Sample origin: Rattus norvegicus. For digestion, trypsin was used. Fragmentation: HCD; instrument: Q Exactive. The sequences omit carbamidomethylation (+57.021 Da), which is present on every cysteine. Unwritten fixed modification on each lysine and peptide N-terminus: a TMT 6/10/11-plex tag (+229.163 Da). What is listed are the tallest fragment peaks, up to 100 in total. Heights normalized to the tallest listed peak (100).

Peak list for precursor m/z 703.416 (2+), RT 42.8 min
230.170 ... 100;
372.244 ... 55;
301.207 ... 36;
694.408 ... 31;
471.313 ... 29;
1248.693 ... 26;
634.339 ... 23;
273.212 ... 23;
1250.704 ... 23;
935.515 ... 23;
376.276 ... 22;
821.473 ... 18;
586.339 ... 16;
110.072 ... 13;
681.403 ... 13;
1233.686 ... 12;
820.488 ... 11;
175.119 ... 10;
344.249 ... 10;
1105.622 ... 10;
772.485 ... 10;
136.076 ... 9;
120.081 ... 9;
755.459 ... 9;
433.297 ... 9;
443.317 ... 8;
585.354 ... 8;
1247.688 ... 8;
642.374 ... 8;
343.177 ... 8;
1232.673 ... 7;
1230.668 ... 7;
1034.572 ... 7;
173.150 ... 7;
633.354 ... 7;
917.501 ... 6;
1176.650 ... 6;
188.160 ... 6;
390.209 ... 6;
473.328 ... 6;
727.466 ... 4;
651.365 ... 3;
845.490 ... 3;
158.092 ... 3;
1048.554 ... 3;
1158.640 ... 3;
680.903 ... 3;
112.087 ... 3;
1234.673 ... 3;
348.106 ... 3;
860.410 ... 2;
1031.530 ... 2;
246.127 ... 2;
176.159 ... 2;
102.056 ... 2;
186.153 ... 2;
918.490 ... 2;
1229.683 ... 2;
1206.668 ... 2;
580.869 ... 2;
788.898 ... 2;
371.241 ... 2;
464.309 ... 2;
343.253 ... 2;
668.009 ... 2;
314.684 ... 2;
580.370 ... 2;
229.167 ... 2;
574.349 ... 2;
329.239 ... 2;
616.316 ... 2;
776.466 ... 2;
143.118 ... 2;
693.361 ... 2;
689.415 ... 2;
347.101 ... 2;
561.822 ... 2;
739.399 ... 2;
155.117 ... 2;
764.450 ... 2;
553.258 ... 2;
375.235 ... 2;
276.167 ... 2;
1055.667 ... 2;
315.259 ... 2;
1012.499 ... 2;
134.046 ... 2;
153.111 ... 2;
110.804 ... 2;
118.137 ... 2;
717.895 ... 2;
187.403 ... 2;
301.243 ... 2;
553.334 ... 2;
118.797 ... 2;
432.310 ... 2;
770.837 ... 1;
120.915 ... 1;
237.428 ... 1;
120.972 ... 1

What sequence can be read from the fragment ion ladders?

Given a precursor m/z of 703.416 and a charge of 2+, the neutral mass equals 1404.817 Da.

The y series goes from the C-terminus, and its starting value is water plus a proton (19.018):
y1 376.276: +357.258 = K(+229.16)
y2 433.297: +57.021 = G
y? 651.365: +218.068 = possibly A + M(+15.99), or M + S (order not shown)
y? 764.450: +113.085 = L/I
y? 821.473: +57.023 = G
y? 935.515: +114.042 = N
y? 1105.622: +170.107 = possibly A + V, or G + L/I (order not shown)
Delta (MH+ - last y): 300.20 = A with the terminal +229.16

b ladder (N-terminus first), start = proton (1.007):
b1 301.207: +300.200 = A with the terminal +229.16
b2 372.244: +71.037 = A
b3 471.313: +99.069 = V
b4 585.354: +114.041 = N
b5 642.374: +57.020 = G
b6 755.459: +113.085 = L/I
End of the b ladder to MH+ - H2O: 632.36 = residues not identified by this step

What the steps support is AAVNGL[gap 218.068]GK; they leave the rest open. L is written for L/I.

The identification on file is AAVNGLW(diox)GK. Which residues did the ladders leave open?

- W(diox): calculated 218.069, observed 218.068
Calculated mass 1404.813 Da; observed 1404.817 Da.

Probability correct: 90%
Fragment matches:
ion	m/z
cleaved tag	230.170
b2	372.244
b1	301.207
precursor-H2O++	694.408
b3	471.313
y3-NH3	634.339
a1	273.212
y6	935.515
y1	376.276
y5	821.473
a2	344.249
y8	1105.622
b6	755.459
y2	433.297
a3	443.317
b4	585.354
b5	642.374
y3-H2O	633.354
a6	727.466
y3	651.365
y6-NH3	918.490
y4	764.450